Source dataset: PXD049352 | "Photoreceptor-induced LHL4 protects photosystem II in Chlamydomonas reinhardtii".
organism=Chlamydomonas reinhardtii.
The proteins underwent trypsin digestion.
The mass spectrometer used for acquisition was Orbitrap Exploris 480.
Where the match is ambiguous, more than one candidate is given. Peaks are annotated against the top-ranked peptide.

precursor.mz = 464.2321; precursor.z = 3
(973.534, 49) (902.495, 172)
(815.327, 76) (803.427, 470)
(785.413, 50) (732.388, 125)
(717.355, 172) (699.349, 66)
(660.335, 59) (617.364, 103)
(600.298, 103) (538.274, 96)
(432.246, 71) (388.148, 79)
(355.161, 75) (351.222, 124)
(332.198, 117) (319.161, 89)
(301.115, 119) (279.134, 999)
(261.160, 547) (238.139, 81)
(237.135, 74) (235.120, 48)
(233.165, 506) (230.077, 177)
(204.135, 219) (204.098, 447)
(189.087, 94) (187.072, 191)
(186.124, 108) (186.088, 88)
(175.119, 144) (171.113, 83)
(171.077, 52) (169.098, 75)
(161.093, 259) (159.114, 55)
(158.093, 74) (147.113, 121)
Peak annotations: 147.113 = y1; 161.093 = a2; 171.077 = b2-H2O; 186.124 = y2-H2O; 189.087 = b2; 204.135 = y2; 301.115 = int DNA; 319.161 = y3; 388.148 = int SDNA; 432.246 = y4; 617.364 = y5; 732.388 = y6; 785.413 = y7-H2O; 803.427 = y7; 902.495 = y8; 973.534 = y9
Suggested sequence: TSDNAVADK[Carbamidomethyl]IDGK
P(correct): 90%
Competing matches: none
Formula: C56H95N17O24 | Precursor error: +0.6 ppm | Explained intensity: 33% | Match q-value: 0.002 | Protein: Flagellar associated protein (CHLRE_02g081050v5, A0A2K3E0J7) | Protein's organism: Chlamydomonas reinhardtii | Measured neutral mass: 1389.674 Da | Order not fixed by the main ion series: T1-S2, D3-N4